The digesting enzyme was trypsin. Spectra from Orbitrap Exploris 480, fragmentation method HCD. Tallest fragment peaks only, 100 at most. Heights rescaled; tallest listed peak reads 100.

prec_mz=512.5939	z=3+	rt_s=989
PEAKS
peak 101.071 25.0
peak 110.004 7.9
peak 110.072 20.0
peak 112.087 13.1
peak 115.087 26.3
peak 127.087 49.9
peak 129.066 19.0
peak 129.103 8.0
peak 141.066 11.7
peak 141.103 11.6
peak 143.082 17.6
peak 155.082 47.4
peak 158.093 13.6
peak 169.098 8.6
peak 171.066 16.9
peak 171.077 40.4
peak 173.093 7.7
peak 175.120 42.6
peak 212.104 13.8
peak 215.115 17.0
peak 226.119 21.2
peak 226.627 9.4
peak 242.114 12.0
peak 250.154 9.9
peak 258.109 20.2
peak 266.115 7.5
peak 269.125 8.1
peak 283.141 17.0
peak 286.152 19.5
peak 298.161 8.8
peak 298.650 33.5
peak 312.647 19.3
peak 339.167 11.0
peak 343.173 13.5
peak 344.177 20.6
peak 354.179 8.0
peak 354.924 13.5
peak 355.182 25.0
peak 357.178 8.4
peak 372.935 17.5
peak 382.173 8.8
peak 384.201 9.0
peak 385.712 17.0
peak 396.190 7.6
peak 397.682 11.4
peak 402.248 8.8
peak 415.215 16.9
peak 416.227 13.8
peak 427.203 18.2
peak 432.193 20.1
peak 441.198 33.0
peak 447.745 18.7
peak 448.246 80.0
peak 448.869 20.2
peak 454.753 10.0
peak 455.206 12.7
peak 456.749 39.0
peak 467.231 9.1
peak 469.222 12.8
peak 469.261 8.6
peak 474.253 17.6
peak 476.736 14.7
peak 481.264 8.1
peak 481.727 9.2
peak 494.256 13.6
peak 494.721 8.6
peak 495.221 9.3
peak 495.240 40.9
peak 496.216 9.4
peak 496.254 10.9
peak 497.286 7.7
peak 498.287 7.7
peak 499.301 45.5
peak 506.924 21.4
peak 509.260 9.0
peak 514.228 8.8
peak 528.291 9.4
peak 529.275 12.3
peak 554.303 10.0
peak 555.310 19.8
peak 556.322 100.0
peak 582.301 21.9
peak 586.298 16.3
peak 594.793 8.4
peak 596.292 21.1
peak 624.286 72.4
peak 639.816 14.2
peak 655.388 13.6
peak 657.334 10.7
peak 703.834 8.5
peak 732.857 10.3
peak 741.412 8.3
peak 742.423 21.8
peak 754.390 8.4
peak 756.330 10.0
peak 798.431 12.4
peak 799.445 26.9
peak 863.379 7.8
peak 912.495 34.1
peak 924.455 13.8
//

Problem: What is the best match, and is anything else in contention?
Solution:
- DGRTGHP[+15.9949]GSVGPAGVR: 90%

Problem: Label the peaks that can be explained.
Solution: 556.322 is y6 | 624.286 is b6 | 499.301 is y5 | 175.120 is y1 | 456.749 is y10(2+) | 912.495 is y10 | 441.198 is b9(2+) | 799.445 is y9 | 742.423 is y8 | 506.924 is parent-NH3(3+) | 226.119 is int(GPA) | 596.292 is a6 | 258.109 is int(P[+15.9949]GS) | 432.193 is b9-H2O(2+) | 110.072 is immonium H | 312.647 is b6(2+) | 447.745 is y10-H2O(2+) | 474.253 is y15(3+) | 283.141 is int(GPAG) | 158.093 is y1-NH3 | 655.388 is y7 | 112.087 is immonium R-NH3 | 397.682 is b8(2+) | 250.154 is y5(2+) | 481.727 is b10-H2O(2+) | 402.248 is y4 | 357.178 is int(P[+15.9949]GSV) | 863.379 is b9-H2O